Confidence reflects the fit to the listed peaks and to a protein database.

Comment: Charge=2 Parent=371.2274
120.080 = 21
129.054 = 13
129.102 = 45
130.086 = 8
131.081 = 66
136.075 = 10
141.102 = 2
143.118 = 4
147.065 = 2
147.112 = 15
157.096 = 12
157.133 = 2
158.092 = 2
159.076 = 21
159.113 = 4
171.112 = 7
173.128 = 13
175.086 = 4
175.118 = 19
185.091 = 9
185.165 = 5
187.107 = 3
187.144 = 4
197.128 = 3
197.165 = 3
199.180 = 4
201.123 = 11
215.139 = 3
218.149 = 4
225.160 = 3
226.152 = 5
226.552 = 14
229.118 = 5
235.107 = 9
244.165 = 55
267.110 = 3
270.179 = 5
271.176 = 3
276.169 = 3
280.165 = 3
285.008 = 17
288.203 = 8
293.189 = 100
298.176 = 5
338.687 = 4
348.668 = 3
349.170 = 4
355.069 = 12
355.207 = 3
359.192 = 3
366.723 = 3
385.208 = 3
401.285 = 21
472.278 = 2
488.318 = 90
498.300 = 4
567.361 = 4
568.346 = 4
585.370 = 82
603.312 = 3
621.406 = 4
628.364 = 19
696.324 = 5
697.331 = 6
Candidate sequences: {"IGVIDPK": "90%"}
Precursor mass error: -4.0 ppm | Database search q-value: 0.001 | From protein: NADH:ubiquinone oxidoreductase, NADH-binding (51 kD) subunit (Ferpe_1116, H9UCH4) | Neutral mass: 740.440 Da | Residues the ladder does not order: none
Ion assignments:
120.080 = 21 (unassigned)
129.054 = 13 (unassigned)
129.102 = 45 (y1-H2O)
130.086 = 8 (y1-NH3)
131.081 = 66 (unassigned)
136.075 = 10 (unassigned)
141.102 = 2 (unassigned)
143.118 = 4 (a2)
147.065 = 2 (unassigned)
147.112 = 15 (y1)
157.096 = 12 (unassigned)
157.133 = 2 (unassigned)
158.092 = 2 (unassigned)
159.076 = 21 (unassigned)
159.113 = 4 (unassigned)
171.112 = 7 (b2)
173.128 = 13 (unassigned)
175.086 = 4 (unassigned)
175.118 = 19 (unassigned)
185.091 = 9 (unassigned)
185.165 = 5 (unassigned)
187.107 = 3 (unassigned)
187.144 = 4 (unassigned)
197.128 = 3 (unassigned)
197.165 = 3 (unassigned)
199.180 = 4 (unassigned)
201.123 = 11 (unassigned)
215.139 = 3 (unassigned)
218.149 = 4 (unassigned)
225.160 = 3 (unassigned)
226.152 = 5 (y2-H2O)
226.552 = 14 (unassigned)
229.118 = 5 (unassigned)
235.107 = 9 (unassigned)
244.165 = 55 (y2)
267.110 = 3 (unassigned)
270.179 = 5 (b3)
271.176 = 3 (unassigned)
276.169 = 3 (unassigned)
280.165 = 3 (unassigned)
285.008 = 17 (unassigned)
288.203 = 8 (unassigned)
293.189 = 100 (unassigned)
298.176 = 5 (unassigned)
338.687 = 4 (unassigned)
348.668 = 3 (unassigned)
349.170 = 4 (unassigned)
355.069 = 12 (unassigned)
355.207 = 3 (unassigned)
359.192 = 3 (y3)
366.723 = 3 (unassigned)
385.208 = 3 (unassigned)
401.285 = 21 (unassigned)
472.278 = 2 (y4)
488.318 = 90 (unassigned)
498.300 = 4 (unassigned)
567.361 = 4 (unassigned)
568.346 = 4 (unassigned)
585.370 = 82 (unassigned)
603.312 = 3 (unassigned)
621.406 = 4 (unassigned)
628.364 = 19 (y6)
696.324 = 5 (unassigned)
697.331 = 6 (unassigned)

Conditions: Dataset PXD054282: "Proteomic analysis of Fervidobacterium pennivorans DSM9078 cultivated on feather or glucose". The biological source of the sample is Fervidobacterium pennivorans DSM 9078. Experimental condition: strain: DSM 9078; genome: CP003260. Protease for the digest: trypsin. MS used: Orbitrap Exploris 480.